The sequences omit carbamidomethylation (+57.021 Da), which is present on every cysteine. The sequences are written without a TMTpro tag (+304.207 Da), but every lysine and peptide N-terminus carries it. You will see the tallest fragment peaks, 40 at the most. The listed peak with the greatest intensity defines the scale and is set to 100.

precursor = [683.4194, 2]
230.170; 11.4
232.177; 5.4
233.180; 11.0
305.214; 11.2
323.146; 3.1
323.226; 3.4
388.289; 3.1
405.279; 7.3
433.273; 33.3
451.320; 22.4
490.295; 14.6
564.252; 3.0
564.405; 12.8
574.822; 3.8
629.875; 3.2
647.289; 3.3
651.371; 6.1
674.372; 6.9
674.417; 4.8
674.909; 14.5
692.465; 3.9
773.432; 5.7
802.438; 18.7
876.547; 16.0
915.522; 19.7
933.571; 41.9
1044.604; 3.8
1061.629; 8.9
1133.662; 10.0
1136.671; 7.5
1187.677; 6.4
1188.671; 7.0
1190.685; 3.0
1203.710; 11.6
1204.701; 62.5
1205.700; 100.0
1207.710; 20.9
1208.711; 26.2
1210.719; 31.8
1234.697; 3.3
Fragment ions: 451.32 is y(1)+ +K, 564.41 is y(2)+ +L, 692.47 is y(3)+ +Q, 876.55 is y(5)+ +PS, 933.57 is y(6)+ +G, 433.27 is b(1)+ +Q, 490.30 is b(2)+ +G, 802.44 is b(5)+ +PSQ, 915.52 is b(6)+ +L, 405.28 is a(1)+, 674.42 is p-H2O++, 674.91 is p-NH3++, 305.21 is tag ion
Putative peptide: QGPSQLK, very high, 98%
Modifications: only the fixed ones; Error: -2.2 ppm; Protein match: WD repeat and FYVE domain-containing protein 3 (Wdfy3, Q6VNB8); Protein's organism: Mus musculus; Neutral mass: 1364.824 Da

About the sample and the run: Source species: Mus musculus. The sample: extract: streptavidin-enriched biotinylated proteins; fraction: fraction 8. Protease used: trypsin. Fragmentation | HCD.